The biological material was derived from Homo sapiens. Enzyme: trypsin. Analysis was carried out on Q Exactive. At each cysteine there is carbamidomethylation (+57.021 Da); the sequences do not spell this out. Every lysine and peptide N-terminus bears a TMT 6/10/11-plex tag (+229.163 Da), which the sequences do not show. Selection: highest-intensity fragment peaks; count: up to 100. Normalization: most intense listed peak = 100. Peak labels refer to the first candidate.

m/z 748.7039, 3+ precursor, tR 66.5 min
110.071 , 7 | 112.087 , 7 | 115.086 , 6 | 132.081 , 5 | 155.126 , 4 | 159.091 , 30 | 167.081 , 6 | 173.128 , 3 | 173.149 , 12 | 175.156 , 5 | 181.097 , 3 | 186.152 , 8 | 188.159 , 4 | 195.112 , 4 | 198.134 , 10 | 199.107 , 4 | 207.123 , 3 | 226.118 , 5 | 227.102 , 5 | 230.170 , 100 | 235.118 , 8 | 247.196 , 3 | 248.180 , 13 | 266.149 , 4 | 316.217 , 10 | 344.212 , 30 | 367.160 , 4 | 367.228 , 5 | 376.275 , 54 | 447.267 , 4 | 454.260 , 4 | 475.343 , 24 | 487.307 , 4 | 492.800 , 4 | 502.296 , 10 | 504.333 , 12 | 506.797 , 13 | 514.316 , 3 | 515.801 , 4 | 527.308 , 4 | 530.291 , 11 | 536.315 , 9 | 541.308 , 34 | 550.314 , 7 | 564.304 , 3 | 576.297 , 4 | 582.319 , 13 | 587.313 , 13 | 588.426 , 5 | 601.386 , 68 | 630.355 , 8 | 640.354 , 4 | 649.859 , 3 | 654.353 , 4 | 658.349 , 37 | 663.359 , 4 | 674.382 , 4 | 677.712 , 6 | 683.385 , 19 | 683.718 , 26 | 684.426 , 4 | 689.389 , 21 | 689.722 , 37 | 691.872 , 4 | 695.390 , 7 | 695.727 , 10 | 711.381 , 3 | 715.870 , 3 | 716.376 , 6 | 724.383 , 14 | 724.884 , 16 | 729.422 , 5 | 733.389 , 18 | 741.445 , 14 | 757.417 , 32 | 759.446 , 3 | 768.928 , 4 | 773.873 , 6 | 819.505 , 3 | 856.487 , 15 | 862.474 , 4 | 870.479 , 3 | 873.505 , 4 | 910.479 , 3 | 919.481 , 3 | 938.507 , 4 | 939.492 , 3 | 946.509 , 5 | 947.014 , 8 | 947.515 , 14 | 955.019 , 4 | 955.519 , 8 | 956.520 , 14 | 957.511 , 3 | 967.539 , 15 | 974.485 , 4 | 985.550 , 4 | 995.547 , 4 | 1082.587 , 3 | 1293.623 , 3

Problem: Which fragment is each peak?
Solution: {"376.28": "y1+ +K", "504.33": "y2+ +Q", "601.39": "y3+ +P", "344.21": "b1+ +N", "530.29": "b2+ +W", "587.31": "b3+ +G", "658.35": "b4+ +A", "757.42": "b5+ +V", "856.49": "b6+ +V", "506.80": "b7++ +R", "487.31": "y2-NH3+", "684.43": "y4-H3PO4+", "741.45": "y5-H3PO4+", "870.48": "y6-H3PO4+", "967.54": "y7-H3PO4+", "541.31": "b8-H3PO4++", "654.35": "b10-H3PO4++", "316.22": "a1+", "502.30": "a2+", "630.36": "a4+", "729.42": "a5+", "112.09": "imm. R-NH3", "159.09": "imm. W", "230.17": "cleaved tag"}

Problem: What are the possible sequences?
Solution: NWGAVVRS(+79.97)PEGT(+79.97)PQK
Confidence: 0.99

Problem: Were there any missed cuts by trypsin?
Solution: It contains 1, located after R7.